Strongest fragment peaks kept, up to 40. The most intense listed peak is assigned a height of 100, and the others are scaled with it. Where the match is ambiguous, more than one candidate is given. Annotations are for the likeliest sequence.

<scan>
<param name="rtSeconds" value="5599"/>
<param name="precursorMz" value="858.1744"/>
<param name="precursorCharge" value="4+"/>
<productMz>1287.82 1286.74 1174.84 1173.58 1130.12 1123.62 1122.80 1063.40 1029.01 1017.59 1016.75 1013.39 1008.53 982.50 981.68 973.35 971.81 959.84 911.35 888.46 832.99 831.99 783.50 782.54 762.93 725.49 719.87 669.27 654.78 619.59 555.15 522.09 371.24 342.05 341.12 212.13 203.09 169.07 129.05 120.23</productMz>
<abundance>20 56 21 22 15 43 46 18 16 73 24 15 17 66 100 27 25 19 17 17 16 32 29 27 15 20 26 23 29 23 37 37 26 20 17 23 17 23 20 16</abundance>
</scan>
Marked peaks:
| m/z | ion |
|---|---|
| 203.09 | y2 |
| 371.24 | y4 |
| 619.59 | b10^2 |
| 669.27 | b11^2 |
| 725.49 | b12^2 |
| 782.54 | b13^2 |
| 831.99 | b14^2 |
| 981.68 | b17^2 |
| 654.78 | b17^3 |
| 1122.80 | b20^2 |
| 971.81 | b26^3 |
| 888.46 | b7 or b15^2 |
| 120.23 | imm(F) |
Plausible peptides:
* VRREEAFPHDVINVLADAPNPDDPEDFPALA	0.90
Modifications: none | Theoretical neutral mass: 3428.6637 Da | Error: +1.4 ppm | Matched intensity: 35% | Cleavages seen: 10 of 30 | Precursor neutral mass: 3428.668 Da | Residues the ladder does not order: V1-D10, L15-D17, A18-N20, P21-D26, P28-A29, L30-A31

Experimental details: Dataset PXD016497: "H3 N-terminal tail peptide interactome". The biological source of the sample is Xenopus laevis. Recorded for this sample: material: egg extract; extract: biotinylated H3.3 N-terminal tail peptide pull-down, streptavidin beads. Enzyme used for proteolysis: trypsin. Fragmentation: HCD; instrument: Orbitrap Fusion. Expect fragment mass errors of up to 0.5 m/z.